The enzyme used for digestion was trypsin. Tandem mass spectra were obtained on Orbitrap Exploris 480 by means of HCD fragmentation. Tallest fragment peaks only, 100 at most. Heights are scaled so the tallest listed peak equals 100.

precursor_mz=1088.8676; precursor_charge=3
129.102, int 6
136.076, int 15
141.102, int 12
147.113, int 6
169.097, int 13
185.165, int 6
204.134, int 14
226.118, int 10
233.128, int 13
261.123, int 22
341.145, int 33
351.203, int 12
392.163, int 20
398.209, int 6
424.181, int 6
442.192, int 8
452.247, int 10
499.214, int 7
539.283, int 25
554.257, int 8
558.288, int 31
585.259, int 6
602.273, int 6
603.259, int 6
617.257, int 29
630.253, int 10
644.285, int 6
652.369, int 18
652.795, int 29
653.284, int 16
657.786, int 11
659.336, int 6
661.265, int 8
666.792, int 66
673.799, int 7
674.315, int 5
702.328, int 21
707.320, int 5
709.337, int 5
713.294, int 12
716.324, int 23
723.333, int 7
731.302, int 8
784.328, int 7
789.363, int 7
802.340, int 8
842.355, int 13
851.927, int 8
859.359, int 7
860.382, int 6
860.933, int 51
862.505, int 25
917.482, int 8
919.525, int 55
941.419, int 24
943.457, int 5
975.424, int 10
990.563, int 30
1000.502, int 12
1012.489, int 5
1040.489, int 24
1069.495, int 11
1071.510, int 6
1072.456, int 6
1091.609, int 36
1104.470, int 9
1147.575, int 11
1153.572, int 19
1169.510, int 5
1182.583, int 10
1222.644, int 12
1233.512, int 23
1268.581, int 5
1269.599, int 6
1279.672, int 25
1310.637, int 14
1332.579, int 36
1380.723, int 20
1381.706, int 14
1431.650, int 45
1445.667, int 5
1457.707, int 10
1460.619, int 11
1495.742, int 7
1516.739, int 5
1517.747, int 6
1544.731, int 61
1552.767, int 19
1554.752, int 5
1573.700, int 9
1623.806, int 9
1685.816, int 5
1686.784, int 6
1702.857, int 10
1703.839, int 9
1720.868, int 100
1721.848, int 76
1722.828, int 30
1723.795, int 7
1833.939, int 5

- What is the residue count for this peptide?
  A total of 32 residues.

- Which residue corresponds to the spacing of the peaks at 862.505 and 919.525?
  Observed 57.020, residue mass 57.021, matched to glycine (G).

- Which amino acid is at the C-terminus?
  It is lysine (K).

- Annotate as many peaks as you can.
  - y1, 147.113
- y2, 204.134
- y3, 351.203
- y4, 452.247
- y5, 539.283
- y6, 652.369
- y8, 862.505
- y9, 919.525
- y10, 990.563
- y11, 1091.609
- y12, 1222.644
- y13, 1279.672
- y14, 1380.723
- y15, 1495.742
- y16, 1552.767
- y17, 1623.806
- y18, 1720.868
- y18^2+, 860.933
- y19, 1833.939
- y19^2+, 917.482
- b2, 261.123
- b3, 392.163
- b6, 661.265
- b7, 789.363
- b9, 975.424
- b10, 1104.470
- b11, 1233.512
- b11^2+, 617.257
- b12, 1332.579
- b12^2+, 666.792
- b13, 1431.650
- b13^2+, 716.324
- b14, 1544.731
- b29^2+, 1457.707
- y1-H2O, 129.102
- y18-H2O, 1702.857
- y18-NH3, 1703.839
- y18-H2O^2+, 851.927
- b12-H2O^2+, 657.786
- b13-H2O^2+, 707.320
- a2, 233.128
- a14, 1516.739
- internal PA-CO, 141.102
- internal PA, 169.097
- internal PAG, 226.118
- internal PAGD, 341.145
- internal PAGDT, 442.192
- internal PAGDTG, 499.214
- imm Y, 136.076
- a14 iso1, 1517.747

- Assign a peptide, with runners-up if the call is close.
  YPMPGDKADEEVVIPAGDTGMTAGPILSTFGK
Confidence: secure, 99%
Runners-up: none in contention